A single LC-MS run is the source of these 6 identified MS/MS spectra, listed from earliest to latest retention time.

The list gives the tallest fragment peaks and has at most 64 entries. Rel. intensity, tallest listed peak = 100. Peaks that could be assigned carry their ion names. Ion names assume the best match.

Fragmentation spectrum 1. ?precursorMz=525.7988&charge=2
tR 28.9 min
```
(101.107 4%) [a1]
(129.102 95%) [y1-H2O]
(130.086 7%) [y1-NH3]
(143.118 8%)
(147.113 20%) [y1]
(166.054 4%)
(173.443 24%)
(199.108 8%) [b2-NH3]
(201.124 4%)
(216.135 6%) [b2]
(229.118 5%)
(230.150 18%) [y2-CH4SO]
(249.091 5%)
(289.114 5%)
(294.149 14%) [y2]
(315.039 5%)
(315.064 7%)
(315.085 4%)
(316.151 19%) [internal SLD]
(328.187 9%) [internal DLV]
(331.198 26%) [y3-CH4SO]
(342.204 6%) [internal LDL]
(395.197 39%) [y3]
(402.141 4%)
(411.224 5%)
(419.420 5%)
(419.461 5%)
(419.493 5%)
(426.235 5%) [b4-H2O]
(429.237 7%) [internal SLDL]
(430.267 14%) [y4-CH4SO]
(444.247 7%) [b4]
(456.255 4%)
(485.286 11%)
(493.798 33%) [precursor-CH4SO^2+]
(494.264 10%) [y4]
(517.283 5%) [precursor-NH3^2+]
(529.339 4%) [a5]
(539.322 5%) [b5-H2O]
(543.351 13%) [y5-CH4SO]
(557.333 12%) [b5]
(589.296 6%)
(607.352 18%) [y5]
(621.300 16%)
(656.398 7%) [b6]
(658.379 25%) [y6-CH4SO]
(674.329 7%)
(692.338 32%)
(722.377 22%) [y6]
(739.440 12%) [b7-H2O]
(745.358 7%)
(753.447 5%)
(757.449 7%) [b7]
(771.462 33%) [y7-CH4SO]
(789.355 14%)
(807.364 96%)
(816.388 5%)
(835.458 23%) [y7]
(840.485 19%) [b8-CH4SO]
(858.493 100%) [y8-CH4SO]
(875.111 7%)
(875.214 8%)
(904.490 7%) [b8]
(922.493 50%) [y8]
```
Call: KSLDLVTM(+15.99)K, 99%

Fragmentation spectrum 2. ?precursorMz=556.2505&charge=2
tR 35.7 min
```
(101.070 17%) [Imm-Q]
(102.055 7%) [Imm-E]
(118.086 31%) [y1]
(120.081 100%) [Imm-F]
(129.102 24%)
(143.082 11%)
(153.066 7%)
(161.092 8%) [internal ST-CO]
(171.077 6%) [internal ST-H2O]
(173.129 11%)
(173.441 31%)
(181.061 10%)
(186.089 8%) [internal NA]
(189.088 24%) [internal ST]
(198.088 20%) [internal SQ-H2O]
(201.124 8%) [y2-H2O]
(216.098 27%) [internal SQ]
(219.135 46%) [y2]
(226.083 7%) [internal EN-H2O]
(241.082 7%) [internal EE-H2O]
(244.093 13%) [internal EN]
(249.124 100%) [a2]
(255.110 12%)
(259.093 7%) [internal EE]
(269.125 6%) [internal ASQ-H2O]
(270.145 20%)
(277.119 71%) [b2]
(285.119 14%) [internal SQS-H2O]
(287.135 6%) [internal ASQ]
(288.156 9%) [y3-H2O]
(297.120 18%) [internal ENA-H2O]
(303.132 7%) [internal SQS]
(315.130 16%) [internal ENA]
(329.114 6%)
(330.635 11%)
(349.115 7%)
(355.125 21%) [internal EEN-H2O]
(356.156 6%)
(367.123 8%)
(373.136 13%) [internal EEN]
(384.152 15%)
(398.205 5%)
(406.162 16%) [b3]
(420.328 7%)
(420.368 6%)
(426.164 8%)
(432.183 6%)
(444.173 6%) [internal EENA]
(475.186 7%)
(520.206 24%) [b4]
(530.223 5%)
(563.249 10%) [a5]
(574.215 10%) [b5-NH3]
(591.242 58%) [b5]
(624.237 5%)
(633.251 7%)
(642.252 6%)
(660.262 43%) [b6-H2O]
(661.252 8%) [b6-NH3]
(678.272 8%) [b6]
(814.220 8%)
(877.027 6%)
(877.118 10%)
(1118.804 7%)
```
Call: FEENASQSTV, 99%

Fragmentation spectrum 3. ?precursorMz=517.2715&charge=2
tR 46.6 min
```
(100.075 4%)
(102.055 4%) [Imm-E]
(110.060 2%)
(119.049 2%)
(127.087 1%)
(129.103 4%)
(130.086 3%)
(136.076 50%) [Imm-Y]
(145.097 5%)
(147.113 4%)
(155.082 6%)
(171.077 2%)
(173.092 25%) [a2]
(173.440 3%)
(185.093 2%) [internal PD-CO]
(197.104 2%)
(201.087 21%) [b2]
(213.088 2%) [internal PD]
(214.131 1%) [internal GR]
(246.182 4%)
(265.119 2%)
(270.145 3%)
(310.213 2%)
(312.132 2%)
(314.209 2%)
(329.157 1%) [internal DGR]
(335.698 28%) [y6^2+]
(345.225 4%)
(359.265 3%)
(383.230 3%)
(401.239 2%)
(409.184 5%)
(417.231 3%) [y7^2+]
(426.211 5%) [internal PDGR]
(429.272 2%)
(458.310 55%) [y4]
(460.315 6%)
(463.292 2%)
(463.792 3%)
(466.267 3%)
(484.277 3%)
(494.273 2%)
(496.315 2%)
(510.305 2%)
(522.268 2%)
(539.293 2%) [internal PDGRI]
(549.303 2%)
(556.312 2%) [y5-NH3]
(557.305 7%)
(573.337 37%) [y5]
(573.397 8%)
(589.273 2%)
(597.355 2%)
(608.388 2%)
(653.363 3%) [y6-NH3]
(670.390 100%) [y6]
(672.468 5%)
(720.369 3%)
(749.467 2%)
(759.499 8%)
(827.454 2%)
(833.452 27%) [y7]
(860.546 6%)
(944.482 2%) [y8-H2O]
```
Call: AEYPDGRII, 99%

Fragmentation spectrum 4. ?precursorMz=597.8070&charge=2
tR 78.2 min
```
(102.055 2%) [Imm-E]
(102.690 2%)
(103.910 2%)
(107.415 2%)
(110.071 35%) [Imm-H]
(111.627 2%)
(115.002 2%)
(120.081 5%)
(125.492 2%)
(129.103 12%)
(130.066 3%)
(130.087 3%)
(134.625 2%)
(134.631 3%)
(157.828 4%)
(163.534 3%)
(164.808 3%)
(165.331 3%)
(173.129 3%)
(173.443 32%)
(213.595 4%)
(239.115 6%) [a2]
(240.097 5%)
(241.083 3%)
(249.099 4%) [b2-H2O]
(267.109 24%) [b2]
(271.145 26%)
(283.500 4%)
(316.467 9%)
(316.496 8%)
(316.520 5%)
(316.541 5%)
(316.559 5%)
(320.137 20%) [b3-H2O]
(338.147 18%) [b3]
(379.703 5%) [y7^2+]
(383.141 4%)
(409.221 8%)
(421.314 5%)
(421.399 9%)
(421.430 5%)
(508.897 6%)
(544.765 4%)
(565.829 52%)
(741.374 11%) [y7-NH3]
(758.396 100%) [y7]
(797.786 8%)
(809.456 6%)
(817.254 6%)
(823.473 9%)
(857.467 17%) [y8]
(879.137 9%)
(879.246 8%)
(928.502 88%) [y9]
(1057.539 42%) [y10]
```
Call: HEAVPGVRGSW, 90%

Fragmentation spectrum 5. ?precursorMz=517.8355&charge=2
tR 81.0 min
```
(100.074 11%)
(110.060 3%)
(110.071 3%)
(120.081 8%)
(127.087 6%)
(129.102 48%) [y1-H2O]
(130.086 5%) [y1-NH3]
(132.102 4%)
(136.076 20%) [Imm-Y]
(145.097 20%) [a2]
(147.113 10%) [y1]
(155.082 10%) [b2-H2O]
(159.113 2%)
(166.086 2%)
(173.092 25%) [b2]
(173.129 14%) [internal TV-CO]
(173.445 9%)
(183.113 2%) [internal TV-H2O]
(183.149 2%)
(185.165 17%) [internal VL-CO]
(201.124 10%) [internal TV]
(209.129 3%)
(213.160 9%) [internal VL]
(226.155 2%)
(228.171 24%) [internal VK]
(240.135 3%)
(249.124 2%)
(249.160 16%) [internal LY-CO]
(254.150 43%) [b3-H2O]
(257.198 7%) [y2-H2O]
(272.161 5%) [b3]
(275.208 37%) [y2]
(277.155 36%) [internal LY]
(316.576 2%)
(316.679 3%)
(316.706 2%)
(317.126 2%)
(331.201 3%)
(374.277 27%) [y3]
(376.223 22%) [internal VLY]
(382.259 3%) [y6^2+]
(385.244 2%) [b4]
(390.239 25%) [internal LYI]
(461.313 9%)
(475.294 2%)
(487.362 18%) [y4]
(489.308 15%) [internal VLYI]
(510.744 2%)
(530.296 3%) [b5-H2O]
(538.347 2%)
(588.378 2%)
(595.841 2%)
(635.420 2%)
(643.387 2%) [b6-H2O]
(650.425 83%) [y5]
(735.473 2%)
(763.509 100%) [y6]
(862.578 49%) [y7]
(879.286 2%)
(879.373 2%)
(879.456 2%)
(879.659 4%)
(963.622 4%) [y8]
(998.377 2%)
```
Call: ATVLYIVKK, 99%

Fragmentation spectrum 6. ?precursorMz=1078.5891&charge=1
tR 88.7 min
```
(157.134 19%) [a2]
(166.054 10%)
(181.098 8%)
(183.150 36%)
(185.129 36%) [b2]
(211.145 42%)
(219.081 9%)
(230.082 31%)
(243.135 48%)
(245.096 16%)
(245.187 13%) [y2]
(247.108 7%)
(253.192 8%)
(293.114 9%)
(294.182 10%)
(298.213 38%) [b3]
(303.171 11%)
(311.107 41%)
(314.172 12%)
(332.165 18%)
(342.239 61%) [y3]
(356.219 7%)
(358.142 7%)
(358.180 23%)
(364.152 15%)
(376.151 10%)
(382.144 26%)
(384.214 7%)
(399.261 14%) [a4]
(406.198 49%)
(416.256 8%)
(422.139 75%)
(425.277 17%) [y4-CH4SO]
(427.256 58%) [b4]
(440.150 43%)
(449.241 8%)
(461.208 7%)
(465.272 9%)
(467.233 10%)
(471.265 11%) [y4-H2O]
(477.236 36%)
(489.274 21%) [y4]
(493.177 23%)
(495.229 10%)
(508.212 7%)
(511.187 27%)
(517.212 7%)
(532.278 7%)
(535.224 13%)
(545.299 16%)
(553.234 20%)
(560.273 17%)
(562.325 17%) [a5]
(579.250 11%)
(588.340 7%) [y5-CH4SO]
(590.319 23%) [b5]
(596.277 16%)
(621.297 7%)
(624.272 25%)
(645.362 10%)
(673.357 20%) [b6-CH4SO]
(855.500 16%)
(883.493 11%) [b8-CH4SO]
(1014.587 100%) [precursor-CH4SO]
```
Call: AIIEYM(+15.99)PLL, 99%

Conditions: Organism of origin: Homo sapiens. The spectra come from peptides that were not subjected to protease digestion. The data come from Orbitrap Fusion.